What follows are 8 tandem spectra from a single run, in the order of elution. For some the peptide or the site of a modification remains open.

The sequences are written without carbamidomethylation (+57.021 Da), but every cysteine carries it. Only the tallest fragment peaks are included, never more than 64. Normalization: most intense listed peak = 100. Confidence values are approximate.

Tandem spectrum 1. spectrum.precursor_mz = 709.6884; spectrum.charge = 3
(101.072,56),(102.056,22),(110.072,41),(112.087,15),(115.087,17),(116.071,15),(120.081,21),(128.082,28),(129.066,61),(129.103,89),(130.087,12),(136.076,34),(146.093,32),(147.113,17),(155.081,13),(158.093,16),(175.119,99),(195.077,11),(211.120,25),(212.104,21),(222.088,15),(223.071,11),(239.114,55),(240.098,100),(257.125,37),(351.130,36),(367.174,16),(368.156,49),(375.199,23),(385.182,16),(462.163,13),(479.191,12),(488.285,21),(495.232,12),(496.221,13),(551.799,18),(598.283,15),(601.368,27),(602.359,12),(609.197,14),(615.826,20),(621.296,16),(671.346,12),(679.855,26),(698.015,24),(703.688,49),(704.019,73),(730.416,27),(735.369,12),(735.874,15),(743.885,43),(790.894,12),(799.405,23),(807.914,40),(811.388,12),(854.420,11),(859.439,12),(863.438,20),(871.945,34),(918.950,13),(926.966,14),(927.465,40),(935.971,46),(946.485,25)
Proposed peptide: QQQQQQQQRSEELLAER, 99%
Elemental formula: C85H143N31O33 | Species: Homo sapiens | Neutral mass: 2126.043 Da | Stretches of unproven order: S10-E11, A15-E16
Fragment ions:
(101.072,56) "a1",(102.056,22) "imm(E)",(110.072,41) "n/a",(112.087,15) "imm(R-NH3)",(115.087,17) "n/a",(116.071,15) "n/a",(120.081,21) "n/a",(128.082,28) "n/a",(129.066,61) "n/a",(129.103,89) "n/a",(130.087,12) "n/a",(136.076,34) "n/a",(146.093,32) "n/a",(147.113,17) "n/a",(155.081,13) "n/a",(158.093,16) "y1-NH3",(175.119,99) "y1",(195.077,11) "n/a",(211.120,25) "n/a",(212.104,21) "n/a",(222.088,15) "n/a",(223.071,11) "n/a",(239.114,55) "b2-H2O",(240.098,100) "b2-NH3",(257.125,37) "b2",(351.130,36) "n/a",(367.174,16) "b3-H2O",(368.156,49) "b3-NH3",(375.199,23) "y3",(385.182,16) "b3",(462.163,13) "n/a",(479.191,12) "n/a",(488.285,21) "y4",(495.232,12) "b4-H2O",(496.221,13) "b4-NH3",(551.799,18) "y9++",(598.283,15) "n/a",(601.368,27) "y5",(602.359,12) "n/a",(609.197,14) "n/a",(615.826,20) "y10++",(621.296,16) "n/a",(671.346,12) "y11-NH3++",(679.855,26) "y11++",(698.015,24) "n/a",(703.688,49) "precursor-H2O+++",(704.019,73) "precursor-NH3+++",(730.416,27) "y6",(735.369,12) "y12-NH3++",(735.874,15) "y12-NH3++ iso1",(743.885,43) "y12++",(790.894,12) "n/a",(799.405,23) "y13-NH3++",(807.914,40) "y13++",(811.388,12) "b13-H2O++",(854.420,11) "n/a",(859.439,12) "n/a",(863.438,20) "y14-NH3++",(871.945,34) "y14++",(918.950,13) "n/a",(926.966,14) "y15-H2O++",(927.465,40) "y15-NH3++",(935.971,46) "y15++",(946.485,25) "y8"

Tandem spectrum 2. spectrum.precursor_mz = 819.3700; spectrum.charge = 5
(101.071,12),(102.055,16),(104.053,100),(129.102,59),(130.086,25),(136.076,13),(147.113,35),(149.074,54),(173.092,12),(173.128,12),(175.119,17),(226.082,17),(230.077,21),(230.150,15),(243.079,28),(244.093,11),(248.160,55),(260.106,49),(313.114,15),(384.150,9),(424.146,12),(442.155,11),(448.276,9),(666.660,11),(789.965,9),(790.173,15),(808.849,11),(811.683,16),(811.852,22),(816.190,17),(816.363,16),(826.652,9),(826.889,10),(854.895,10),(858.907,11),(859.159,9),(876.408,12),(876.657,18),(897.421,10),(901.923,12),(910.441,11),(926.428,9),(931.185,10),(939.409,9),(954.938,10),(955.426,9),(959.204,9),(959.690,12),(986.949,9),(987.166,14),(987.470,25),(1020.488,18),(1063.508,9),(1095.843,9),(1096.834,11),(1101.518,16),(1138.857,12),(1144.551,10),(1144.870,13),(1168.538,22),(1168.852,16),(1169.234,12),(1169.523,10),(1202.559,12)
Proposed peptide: MQNDTAEN(+0.98)ETTEKEEKSESRQERYEIEETETVTK, 30%; alternatively MQN(+0.98)DTAENETTEKEEKSESRQERYEIEETETVTK, 30%; alternatively MQNDTAENETTEKEEKSESRQ(+0.98)ERYEIEETETVTK, 25%; alternatively other, 15%
The fragments leave the site open.
Species: Homo sapiens | Neutral mass: 4091.814 Da
Fragment ions (best match):
(101.071,12) "imm(Q)",(102.055,16) "imm(E)",(104.053,100) "imm(M)",(129.102,59) "y1-H2O",(130.086,25) "y1-NH3",(136.076,13) "imm(Y)",(147.113,35) "y1",(149.074,54) "n/a",(173.092,12) "n/a",(173.128,12) "n/a",(175.119,17) "n/a",(226.082,17) "n/a",(230.077,21) "n/a",(230.150,15) "y2-H2O",(243.079,28) "b2-NH3",(244.093,11) "n/a",(248.160,55) "y2",(260.106,49) "b2",(313.114,15) "n/a",(384.150,9) "n/a",(424.146,12) "n/a",(442.155,11) "n/a",(448.276,9) "y4",(666.660,11) "y16+++",(789.965,9) "n/a",(790.173,15) "n/a",(808.849,11) "n/a",(811.683,16) "n/a",(811.852,22) "n/a",(816.190,17) "n/a",(816.363,16) "n/a",(826.652,9) "n/a",(826.889,10) "n/a",(854.895,10) "n/a",(858.907,11) "n/a",(859.159,9) "n/a",(876.408,12) "n/a",(876.657,18) "n/a",(897.421,10) "n/a",(901.923,12) "n/a",(910.441,11) "n/a",(926.428,9) "n/a",(931.185,10) "n/a",(939.409,9) "n/a",(954.938,10) "n/a",(955.426,9) "n/a",(959.204,9) "n/a",(959.690,12) "n/a",(986.949,9) "n/a",(987.166,14) "n/a",(987.470,25) "n/a",(1020.488,18) "y25+++",(1063.508,9) "y26+++",(1095.843,9) "n/a",(1096.834,11) "n/a",(1101.518,16) "n/a",(1138.857,12) "n/a",(1144.551,10) "n/a",(1144.870,13) "y28+++",(1168.538,22) "y29+++",(1168.852,16) "n/a",(1169.234,12) "n/a",(1169.523,10) "n/a",(1202.559,12) "n/a"

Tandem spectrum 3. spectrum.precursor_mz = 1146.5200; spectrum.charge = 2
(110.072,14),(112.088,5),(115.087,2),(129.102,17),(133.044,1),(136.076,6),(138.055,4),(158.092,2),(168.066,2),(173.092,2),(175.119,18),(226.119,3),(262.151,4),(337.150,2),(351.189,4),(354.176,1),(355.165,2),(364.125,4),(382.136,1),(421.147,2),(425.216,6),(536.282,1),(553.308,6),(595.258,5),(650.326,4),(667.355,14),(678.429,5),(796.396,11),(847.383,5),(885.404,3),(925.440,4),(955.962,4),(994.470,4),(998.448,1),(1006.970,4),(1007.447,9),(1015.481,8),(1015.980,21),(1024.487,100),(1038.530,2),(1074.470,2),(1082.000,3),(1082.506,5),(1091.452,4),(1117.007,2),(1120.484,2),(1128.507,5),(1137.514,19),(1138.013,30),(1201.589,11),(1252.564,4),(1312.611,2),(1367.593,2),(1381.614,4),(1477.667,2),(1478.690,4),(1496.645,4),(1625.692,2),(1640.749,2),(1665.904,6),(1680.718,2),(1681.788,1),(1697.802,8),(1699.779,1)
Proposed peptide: EDHGRGYFEYIEENKYSR, 99%
Elemental formula: C101H142N28O34 | Species: Homo sapiens | Neutral mass: 2291.025 Da | Stretches of unproven order: G4-R5, Y7-E9
Fragment ions:
(110.072,14) "imm(H)",(112.088,5) "imm(R-NH3)",(115.087,2) "n/a",(129.102,17) "n/a",(133.044,1) "n/a",(136.076,6) "imm(Y)",(138.055,4) "n/a",(158.092,2) "y1-NH3",(168.066,2) "n/a",(173.092,2) "n/a",(175.119,18) "y1",(226.119,3) "n/a",(262.151,4) "y2",(337.150,2) "n/a",(351.189,4) "internal-HGR",(354.176,1) "n/a",(355.165,2) "n/a",(364.125,4) "b3-H2O",(382.136,1) "b3",(421.147,2) "b4-H2O",(425.216,6) "y3",(536.282,1) "y4-NH3",(553.308,6) "y4",(595.258,5) "b5",(650.326,4) "y5-NH3",(667.355,14) "y5",(678.429,5) "n/a",(796.396,11) "y6",(847.383,5) "n/a",(885.404,3) "n/a",(925.440,4) "y7",(955.962,4) "y15++",(994.470,4) "n/a",(998.448,1) "n/a",(1006.970,4) "n/a",(1007.447,9) "b16-NH3++",(1015.481,8) "y16-H2O++",(1015.980,21) "y16-NH3++",(1024.487,100) "y16++",(1038.530,2) "y8",(1074.470,2) "n/a",(1082.000,3) "y17++",(1082.506,5) "y17++ iso1",(1091.452,4) "b9",(1117.007,2) "n/a",(1120.484,2) "n/a",(1128.507,5) "n/a",(1137.514,19) "precursor-H2O++",(1138.013,30) "precursor-NH3++",(1201.589,11) "y9",(1252.564,4) "n/a",(1312.611,2) "y10-H2O",(1367.593,2) "b11",(1381.614,4) "n/a",(1477.667,2) "n/a",(1478.690,4) "n/a",(1496.645,4) "b12",(1625.692,2) "b13",(1640.749,2) "y12",(1665.904,6) "n/a",(1680.718,2) "n/a",(1681.788,1) "n/a",(1697.802,8) "y13",(1699.779,1) "n/a"

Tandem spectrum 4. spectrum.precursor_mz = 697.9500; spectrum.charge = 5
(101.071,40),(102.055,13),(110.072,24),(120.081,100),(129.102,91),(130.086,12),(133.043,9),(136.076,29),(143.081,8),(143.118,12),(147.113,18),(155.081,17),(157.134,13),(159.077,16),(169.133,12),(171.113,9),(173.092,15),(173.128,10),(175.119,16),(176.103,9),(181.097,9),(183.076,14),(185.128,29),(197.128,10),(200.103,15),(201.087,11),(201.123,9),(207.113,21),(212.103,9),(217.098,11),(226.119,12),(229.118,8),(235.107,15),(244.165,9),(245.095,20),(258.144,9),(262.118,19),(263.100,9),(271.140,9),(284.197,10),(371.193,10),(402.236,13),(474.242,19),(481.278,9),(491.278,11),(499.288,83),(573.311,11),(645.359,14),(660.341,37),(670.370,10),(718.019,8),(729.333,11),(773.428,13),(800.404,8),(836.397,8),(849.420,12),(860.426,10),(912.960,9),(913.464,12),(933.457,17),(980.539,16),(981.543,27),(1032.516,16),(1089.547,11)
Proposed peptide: EAAQ(+0.98)EAVKLCDSYEIRPGKHLGVCISVANNR, 70%; alternatively EAAQEAVKLCDSYEIRPGKHLGVCISVANNR as its M+1 isotope, 15%
Either deamidation, or the instrument picked a heavier isotope.
Species: Homo sapiens | Neutral mass: 3484.714 Da
Fragment ions (best match):
(101.071,40) "n/a",(102.055,13) "a1",(110.072,24) "imm(H)",(120.081,100) "n/a",(129.102,91) "n/a",(130.086,12) "n/a",(133.043,9) "imm(C(cam))",(136.076,29) "imm(Y)",(143.081,8) "n/a",(143.118,12) "n/a",(147.113,18) "n/a",(155.081,17) "n/a",(157.134,13) "n/a",(159.077,16) "n/a",(169.133,12) "n/a",(171.113,9) "n/a",(173.092,15) "a2",(173.128,10) "n/a",(175.119,16) "y1",(176.103,9) "n/a",(181.097,9) "n/a",(183.076,14) "b2-H2O",(185.128,29) "n/a",(197.128,10) "n/a",(200.103,15) "n/a",(201.087,11) "b2",(201.123,9) "n/a",(207.113,21) "n/a",(212.103,9) "n/a",(217.098,11) "n/a",(226.119,12) "n/a",(229.118,8) "n/a",(235.107,15) "n/a",(244.165,9) "n/a",(245.095,20) "n/a",(258.144,9) "internal-SVA",(262.118,19) "n/a",(263.100,9) "n/a",(271.140,9) "n/a",(284.197,10) "n/a",(371.193,10) "n/a",(402.236,13) "n/a",(474.242,19) "y4",(481.278,9) "n/a",(491.278,11) "n/a",(499.288,83) "n/a",(573.311,11) "y5",(645.359,14) "n/a",(660.341,37) "y6",(670.370,10) "n/a",(718.019,8) "n/a",(729.333,11) "n/a",(773.428,13) "y7",(800.404,8) "n/a",(836.397,8) "n/a",(849.420,12) "n/a",(860.426,10) "n/a",(912.960,9) "n/a",(913.464,12) "n/a",(933.457,17) "y8",(980.539,16) "n/a",(981.543,27) "n/a",(1032.516,16) "n/a",(1089.547,11) "y10"

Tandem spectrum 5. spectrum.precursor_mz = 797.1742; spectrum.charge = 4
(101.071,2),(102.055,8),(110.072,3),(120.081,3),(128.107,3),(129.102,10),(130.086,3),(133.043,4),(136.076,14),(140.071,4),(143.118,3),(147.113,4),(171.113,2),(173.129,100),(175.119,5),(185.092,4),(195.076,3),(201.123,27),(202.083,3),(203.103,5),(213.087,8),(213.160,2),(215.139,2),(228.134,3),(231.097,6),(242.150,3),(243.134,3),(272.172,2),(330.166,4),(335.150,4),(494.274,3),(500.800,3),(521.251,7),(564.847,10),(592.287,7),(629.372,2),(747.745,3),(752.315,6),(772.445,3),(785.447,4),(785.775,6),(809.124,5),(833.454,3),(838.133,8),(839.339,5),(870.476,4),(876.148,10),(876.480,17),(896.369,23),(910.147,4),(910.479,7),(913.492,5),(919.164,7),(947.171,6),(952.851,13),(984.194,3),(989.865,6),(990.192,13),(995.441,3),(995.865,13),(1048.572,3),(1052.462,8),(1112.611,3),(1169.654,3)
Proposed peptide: SLETENSALQLQVTEREEVRGRELTGLK, 90%
Elemental formula: C133H229N41O49 | Species: Homo sapiens | Neutral mass: 3184.668 Da | Stretches of unproven order: S1-L2, Q10-E17, V19-L27
Fragment ions:
(101.071,2) "imm(Q)",(102.055,8) "imm(E)",(110.072,3) "n/a",(120.081,3) "n/a",(128.107,3) "n/a",(129.102,10) "y1-H2O",(130.086,3) "y1-NH3",(133.043,4) "n/a",(136.076,14) "n/a",(140.071,4) "n/a",(143.118,3) "internal-GL-CO",(147.113,4) "y1",(171.113,2) "internal-GL",(173.129,100) "a2",(175.119,5) "n/a",(185.092,4) "n/a",(195.076,3) "n/a",(201.123,27) "b2",(202.083,3) "internal-NS",(203.103,5) "internal-ET-CO",(213.087,8) "internal-ET-H2O",(213.160,2) "n/a",(215.139,2) "internal-LT",(228.134,3) "internal-QV",(231.097,6) "internal-ET",(242.150,3) "internal-LQ",(243.134,3) "internal-LE",(272.172,2) "n/a",(330.166,4) "b3",(335.150,4) "n/a",(494.274,3) "n/a",(500.800,3) "n/a",(521.251,7) "n/a",(564.847,10) "y10++",(592.287,7) "n/a",(629.372,2) "y11++",(747.745,3) "y19+++",(752.315,6) "n/a",(772.445,3) "n/a",(785.447,4) "y20+++",(785.775,6) "y20+++ iso1",(809.124,5) "y21+++",(833.454,3) "n/a",(838.133,8) "y22+++",(839.339,5) "n/a",(870.476,4) "n/a",(876.148,10) "y23+++",(876.480,17) "y23+++ iso1",(896.369,23) "n/a",(910.147,4) "n/a",(910.479,7) "n/a",(913.492,5) "n/a",(919.164,7) "y24+++",(947.171,6) "n/a",(952.851,13) "y25+++",(984.194,3) "n/a",(989.865,6) "n/a",(990.192,13) "n/a",(995.441,3) "n/a",(995.865,13) "y26+++",(1048.572,3) "y18-NH3++",(1052.462,8) "n/a",(1112.611,3) "y19-NH3++",(1169.654,3) "n/a"

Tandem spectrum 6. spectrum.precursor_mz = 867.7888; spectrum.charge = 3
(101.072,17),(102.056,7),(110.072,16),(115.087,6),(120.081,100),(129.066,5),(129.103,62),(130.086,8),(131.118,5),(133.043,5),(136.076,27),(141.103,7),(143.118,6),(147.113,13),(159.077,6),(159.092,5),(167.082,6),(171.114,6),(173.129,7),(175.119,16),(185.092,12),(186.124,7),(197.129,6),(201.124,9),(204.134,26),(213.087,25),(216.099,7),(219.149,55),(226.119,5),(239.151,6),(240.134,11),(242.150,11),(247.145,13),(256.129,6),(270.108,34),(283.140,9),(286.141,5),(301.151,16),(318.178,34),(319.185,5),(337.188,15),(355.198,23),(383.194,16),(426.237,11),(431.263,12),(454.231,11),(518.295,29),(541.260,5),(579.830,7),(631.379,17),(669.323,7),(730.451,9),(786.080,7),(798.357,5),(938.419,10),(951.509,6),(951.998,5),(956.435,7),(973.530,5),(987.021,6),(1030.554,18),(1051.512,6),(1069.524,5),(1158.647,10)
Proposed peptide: VFPN(+0.98)GLASQEGTIQKGNEVLSINGK, 95%
Elemental formula: C113H185N31O39 | Species: Homo sapiens | Neutral mass: 2600.345 Da | Stretches of unproven order: V1-F2, P3-L6, S8-Q14, N17-E18
Fragment ions:
(101.072,17) "imm(Q)",(102.056,7) "imm(E)",(110.072,16) "n/a",(115.087,6) "n/a",(120.081,100) "imm(F)",(129.066,5) "n/a",(129.103,62) "y1-H2O",(130.086,8) "y1-NH3",(131.118,5) "n/a",(133.043,5) "n/a",(136.076,27) "n/a",(141.103,7) "n/a",(143.118,6) "internal-GL-CO",(147.113,13) "y1",(159.077,6) "internal-AS",(159.092,5) "n/a",(167.082,6) "n/a",(171.114,6) "internal-GL",(173.129,7) "internal-LS-CO",(175.119,16) "n/a",(185.092,12) "internal-PN(+0.98)-CO",(186.124,7) "y2-H2O",(197.129,6) "n/a",(201.124,9) "internal-LS",(204.134,26) "y2",(213.087,25) "internal-PN(+0.98)",(216.099,7) "internal-SQ",(219.149,55) "a2",(226.119,5) "n/a",(239.151,6) "n/a",(240.134,11) "n/a",(242.150,11) "internal-IQ",(247.145,13) "b2",(256.129,6) "n/a",(270.108,34) "internal-PN(+0.98)G",(283.140,9) "n/a",(286.141,5) "internal-N(+0.98)GL",(301.151,16) "y3-NH3",(318.178,34) "y3",(319.185,5) "n/a",(337.188,15) "n/a",(355.198,23) "n/a",(383.194,16) "internal-PN(+0.98)GL",(426.237,11) "n/a",(431.263,12) "y4",(454.231,11) "internal-PN(+0.98)GLA",(518.295,29) "y5",(541.260,5) "internal-PN(+0.98)GLAS",(579.830,7) "y11++",(631.379,17) "y6",(669.323,7) "n/a",(730.451,9) "y7",(786.080,7) "n/a",(798.357,5) "n/a",(938.419,10) "n/a",(951.509,6) "y18++",(951.998,5) "n/a",(956.435,7) "n/a",(973.530,5) "y9",(987.021,6) "y19++",(1030.554,18) "y10",(1051.512,6) "n/a",(1069.524,5) "n/a",(1158.647,10) "y11"

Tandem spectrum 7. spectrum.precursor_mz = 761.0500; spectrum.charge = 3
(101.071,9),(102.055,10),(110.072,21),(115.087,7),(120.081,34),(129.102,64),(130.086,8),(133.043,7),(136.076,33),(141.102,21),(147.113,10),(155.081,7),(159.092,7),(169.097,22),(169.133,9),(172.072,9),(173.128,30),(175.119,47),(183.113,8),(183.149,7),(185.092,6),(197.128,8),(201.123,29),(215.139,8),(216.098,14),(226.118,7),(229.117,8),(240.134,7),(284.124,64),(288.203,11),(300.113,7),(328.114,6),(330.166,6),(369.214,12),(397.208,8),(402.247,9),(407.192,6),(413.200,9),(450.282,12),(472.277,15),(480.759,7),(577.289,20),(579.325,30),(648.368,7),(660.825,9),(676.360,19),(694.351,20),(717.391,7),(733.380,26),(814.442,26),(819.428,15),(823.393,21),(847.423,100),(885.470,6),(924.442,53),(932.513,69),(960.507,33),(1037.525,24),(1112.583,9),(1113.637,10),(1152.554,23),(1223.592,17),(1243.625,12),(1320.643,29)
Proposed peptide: CRLFVGNLPADITEDEFKR as its M+1 isotope, 90%
Elemental formula: C100H158N28O31S | Species: Homo sapiens | Neutral mass: 2280.128 Da (M+1 peak) | Stretches of unproven order: C1-F4, F17-K18
Fragment ions:
(101.071,9) "n/a",(102.055,10) "imm(E)",(110.072,21) "n/a",(115.087,7) "n/a",(120.081,34) "imm(F)",(129.102,64) "n/a",(130.086,8) "n/a",(133.043,7) "a1",(136.076,33) "n/a",(141.102,21) "internal-PA-CO",(147.113,10) "n/a",(155.081,7) "n/a",(159.092,7) "n/a",(169.097,22) "internal-PA",(169.133,9) "n/a",(172.072,9) "internal-GN",(173.128,30) "n/a",(175.119,47) "y1",(183.113,8) "n/a",(183.149,7) "n/a",(185.092,6) "n/a",(197.128,8) "internal-IT-H2O",(201.123,29) "internal-DI-CO",(215.139,8) "internal-IT",(216.098,14) "n/a",(226.118,7) "n/a",(229.117,8) "internal-DI",(240.134,7) "n/a",(284.124,64) "internal-PAD",(288.203,11) "n/a",(300.113,7) "b2-NH3",(328.114,6) "n/a",(330.166,6) "internal-DIT",(369.214,12) "n/a",(397.208,8) "internal-LPAD",(402.247,9) "n/a",(407.192,6) "n/a",(413.200,9) "b3-NH3",(450.282,12) "y3",(472.277,15) "n/a",(480.759,7) "b8++",(577.289,20) "b4",(579.325,30) "y4",(648.368,7) "a5",(660.825,9) "y11++",(676.360,19) "b5",(694.351,20) "y5",(717.391,7) "n/a",(733.380,26) "b6",(814.442,26) "n/a",(819.428,15) "a7",(823.393,21) "y6",(847.423,100) "b7",(885.470,6) "n/a",(924.442,53) "y7",(932.513,69) "a8",(960.507,33) "b8",(1037.525,24) "y8",(1112.583,9) "n/a",(1113.637,10) "n/a",(1152.554,23) "y9",(1223.592,17) "y10",(1243.625,12) "b11",(1320.643,29) "y11"

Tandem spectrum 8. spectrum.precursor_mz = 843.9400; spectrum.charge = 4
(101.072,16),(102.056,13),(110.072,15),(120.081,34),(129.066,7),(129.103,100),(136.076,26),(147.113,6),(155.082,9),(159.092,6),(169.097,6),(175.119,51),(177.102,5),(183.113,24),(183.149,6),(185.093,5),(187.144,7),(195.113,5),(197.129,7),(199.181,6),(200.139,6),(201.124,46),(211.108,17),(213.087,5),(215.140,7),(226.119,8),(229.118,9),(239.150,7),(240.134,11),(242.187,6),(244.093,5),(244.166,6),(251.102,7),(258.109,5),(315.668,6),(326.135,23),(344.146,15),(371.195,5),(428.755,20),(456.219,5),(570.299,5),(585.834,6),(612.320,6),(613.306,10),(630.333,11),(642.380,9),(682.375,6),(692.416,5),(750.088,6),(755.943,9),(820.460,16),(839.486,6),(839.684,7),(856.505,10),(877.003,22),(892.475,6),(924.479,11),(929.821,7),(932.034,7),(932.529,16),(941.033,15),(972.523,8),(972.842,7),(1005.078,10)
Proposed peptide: EVDLKDYEDQQKQLEQVIAKDLLPSRDR as its M+1 isotope, 60%; alternatively EVDLKDYEDQQ(+0.98)KQLEQVIAKDLLPSRDR, 15%; alternatively EVDLKDYEDQ(+0.98)QKQLEQVIAKDLLPSRDR, 15%
Species: Homo sapiens | Neutral mass: 3371.731 Da (M+1 peak)
Fragment ions (best match):
(101.072,16) "imm(Q)",(102.056,13) "a1",(110.072,15) "n/a",(120.081,34) "n/a",(129.066,7) "n/a",(129.103,100) "n/a",(136.076,26) "imm(Y)",(147.113,6) "n/a",(155.082,9) "n/a",(159.092,6) "n/a",(169.097,6) "n/a",(175.119,51) "y1",(177.102,5) "n/a",(183.113,24) "n/a",(183.149,6) "n/a",(185.093,5) "internal-PS",(187.144,7) "n/a",(195.113,5) "n/a",(197.129,7) "n/a",(199.181,6) "n/a",(200.139,6) "internal-AK",(201.124,46) "a2",(211.108,17) "b2-H2O",(213.087,5) "n/a",(215.140,7) "n/a",(226.119,8) "n/a",(229.118,9) "b2",(239.150,7) "n/a",(240.134,11) "n/a",(242.187,6) "internal-LK",(244.093,5) "internal-DQ",(244.166,6) "n/a",(251.102,7) "n/a",(258.109,5) "internal-EQ",(315.668,6) "y5++",(326.135,23) "b3-H2O",(344.146,15) "b3",(371.195,5) "internal-QLE",(428.755,20) "y7++",(456.219,5) "internal-PSRD",(570.299,5) "n/a",(585.834,6) "y10++",(612.320,6) "y5-H2O",(613.306,10) "y5-NH3",(630.333,11) "y5",(642.380,9) "y11++",(682.375,6) "n/a",(692.416,5) "n/a",(750.088,6) "n/a",(755.943,9) "y13++",(820.460,16) "y14++",(839.486,6) "n/a",(839.684,7) "n/a",(856.505,10) "y7",(877.003,22) "y15++",(892.475,6) "n/a",(924.479,11) "n/a",(929.821,7) "y23+++",(932.034,7) "y16-H2O++",(932.529,16) "y16-NH3++",(941.033,15) "y16++",(972.523,8) "y24+++",(972.842,7) "n/a",(1005.078,10) "y17++"

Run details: The sample was sourced from Homo sapiens. Sample conditions: material: peripheral blood mononuclear cells; treatment: untreated control; extract: nuclear proteins; method: Q Exactive LC-MS/MS. The protease used was trypsin. Ions fragmented via HCD.